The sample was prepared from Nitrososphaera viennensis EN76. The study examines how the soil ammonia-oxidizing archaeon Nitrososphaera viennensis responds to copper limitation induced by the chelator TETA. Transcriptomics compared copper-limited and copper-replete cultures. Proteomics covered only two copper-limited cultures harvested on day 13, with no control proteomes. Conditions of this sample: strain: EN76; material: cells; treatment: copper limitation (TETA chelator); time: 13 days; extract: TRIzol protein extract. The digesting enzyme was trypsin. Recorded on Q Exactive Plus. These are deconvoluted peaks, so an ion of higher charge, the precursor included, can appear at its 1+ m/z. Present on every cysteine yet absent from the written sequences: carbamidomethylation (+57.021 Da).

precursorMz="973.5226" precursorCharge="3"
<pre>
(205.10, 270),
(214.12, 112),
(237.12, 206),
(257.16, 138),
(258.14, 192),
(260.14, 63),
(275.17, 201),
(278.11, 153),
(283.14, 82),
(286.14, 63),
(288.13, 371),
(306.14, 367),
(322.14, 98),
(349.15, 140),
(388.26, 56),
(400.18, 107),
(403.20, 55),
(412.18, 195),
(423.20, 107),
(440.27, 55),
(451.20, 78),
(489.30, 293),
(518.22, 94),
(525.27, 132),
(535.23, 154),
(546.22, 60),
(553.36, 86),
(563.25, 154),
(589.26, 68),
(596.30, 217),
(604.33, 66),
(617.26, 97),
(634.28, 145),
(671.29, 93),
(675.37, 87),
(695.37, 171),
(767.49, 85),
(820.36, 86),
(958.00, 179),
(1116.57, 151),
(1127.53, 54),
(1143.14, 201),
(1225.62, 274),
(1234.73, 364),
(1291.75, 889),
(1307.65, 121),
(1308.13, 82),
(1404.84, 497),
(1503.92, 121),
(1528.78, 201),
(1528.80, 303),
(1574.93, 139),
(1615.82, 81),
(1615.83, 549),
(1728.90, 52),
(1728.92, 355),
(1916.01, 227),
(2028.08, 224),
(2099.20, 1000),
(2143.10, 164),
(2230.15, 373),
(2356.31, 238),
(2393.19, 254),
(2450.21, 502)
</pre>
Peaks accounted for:
258.14,a3
283.14,internal PNA
286.14,b3
349.15,internal NYA
400.18,b4
412.18,internal PNAE
440.27,y3
525.27,internal PNAEI
535.23,internal NYAW
546.22,b5-NH3
553.36,y4
563.25,b5
596.30,internal PNAEIA
617.26,b6-NH3
634.28,b6
767.49,y6
820.36,b7
1143.14,y21(2+)
1234.73,y11
1291.75,y12
1404.84,y13
1503.92,y14
1574.93,y15
2099.20,y20
2356.31,y22
Match: ADVNYAWPNAEIAVLGPEAAVTIIHRK (prob. 99%)
Modified residues: none
Calculated mass: 2917.5450 Da
Precursor mass error: +0.3 ppm
Explained intensity: 43%
Backbone bonds with an ion: 13 of 26
Protein: Acetyl-CoA/ propionyl-CoA carboxylase, carboxyltransferase subunit (accB, A0A060HG54)
Taxon: Nitrososphaera viennensis
Neutral mass: 2917.546 Da